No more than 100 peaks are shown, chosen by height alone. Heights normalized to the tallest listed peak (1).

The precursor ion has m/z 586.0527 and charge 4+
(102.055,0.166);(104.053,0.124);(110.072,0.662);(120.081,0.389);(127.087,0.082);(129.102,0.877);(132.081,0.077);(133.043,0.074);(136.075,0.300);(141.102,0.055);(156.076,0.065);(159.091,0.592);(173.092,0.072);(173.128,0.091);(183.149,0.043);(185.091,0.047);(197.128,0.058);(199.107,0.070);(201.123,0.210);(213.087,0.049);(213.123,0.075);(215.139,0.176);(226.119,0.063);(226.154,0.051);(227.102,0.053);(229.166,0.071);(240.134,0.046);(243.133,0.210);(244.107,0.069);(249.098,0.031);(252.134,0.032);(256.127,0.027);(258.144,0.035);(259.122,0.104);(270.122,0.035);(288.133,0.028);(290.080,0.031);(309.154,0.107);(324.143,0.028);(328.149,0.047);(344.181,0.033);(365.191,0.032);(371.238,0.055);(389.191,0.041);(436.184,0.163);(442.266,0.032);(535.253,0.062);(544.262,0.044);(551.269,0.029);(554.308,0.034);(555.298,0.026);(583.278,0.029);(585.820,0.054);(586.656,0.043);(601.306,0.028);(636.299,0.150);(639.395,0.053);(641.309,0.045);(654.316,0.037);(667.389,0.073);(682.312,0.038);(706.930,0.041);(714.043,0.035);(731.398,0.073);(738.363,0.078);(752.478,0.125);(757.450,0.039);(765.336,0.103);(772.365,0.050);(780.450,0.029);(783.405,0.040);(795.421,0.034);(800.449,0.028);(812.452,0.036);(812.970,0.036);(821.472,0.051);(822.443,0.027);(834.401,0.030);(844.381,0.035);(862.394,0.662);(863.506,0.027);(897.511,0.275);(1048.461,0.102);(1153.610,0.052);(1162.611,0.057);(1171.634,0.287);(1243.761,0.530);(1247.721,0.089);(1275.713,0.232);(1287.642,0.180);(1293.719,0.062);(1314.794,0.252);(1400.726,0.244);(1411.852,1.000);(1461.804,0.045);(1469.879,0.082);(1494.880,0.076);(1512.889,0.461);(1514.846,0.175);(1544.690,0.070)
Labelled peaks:
* 102.055 = a1+
* 104.053 = imm. M
* 110.072 = imm. H
* 129.102 = y1-H2O+
* 133.043 = imm. C(cam)
* 159.091 = imm. W
* 258.144 = y2-H2O+
* 259.122 = y4-H2O++
* 288.133 = a2+
* 328.149 = int PET
* 365.191 = int VQH
* 436.184 = y3+
* 535.253 = y4+
* 551.269 = int VQHW
* 554.308 = b4-H2O+
* 555.298 = b4-NH3+
* 636.299 = y5+
* 667.389 = b5-H2O+
* 731.398 = b11-H2O++
* 765.336 = y6+
* 772.365 = y12++
* 844.381 = y7-H2O+
* 862.394 = y7+
* 1048.461 = y8+
* 1275.713 = b10-H2O+
* 1293.719 = b10+
* 1461.804 = b11-H2O+
Top hit: EWKKLIMVQHWPETVC(+57.02)EK
Confidence: fairly high, 90%
PTMs: carbamidomethylation on C16
Intensity explained: 38%
From protein: Ribonuclease T2 (RNASET2, O00584)
Location: 33-50
Protein's organism: Homo sapiens
Order taken from the database: E1-I6, M7-H10, C16-K18

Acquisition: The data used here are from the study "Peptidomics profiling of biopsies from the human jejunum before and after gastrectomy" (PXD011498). Species of origin: Homo sapiens. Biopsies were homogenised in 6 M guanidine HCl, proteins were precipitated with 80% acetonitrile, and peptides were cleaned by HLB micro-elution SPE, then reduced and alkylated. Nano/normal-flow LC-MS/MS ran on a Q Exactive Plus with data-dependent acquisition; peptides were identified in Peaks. Conditions of this sample: material: jejunum biopsy tissue; extract: peptides, guanidine HCl homogenate, acetonitrile precipitation, HLB solid phase extraction, reduced and alkylated. The experiment did not involve protease digestion of the sample.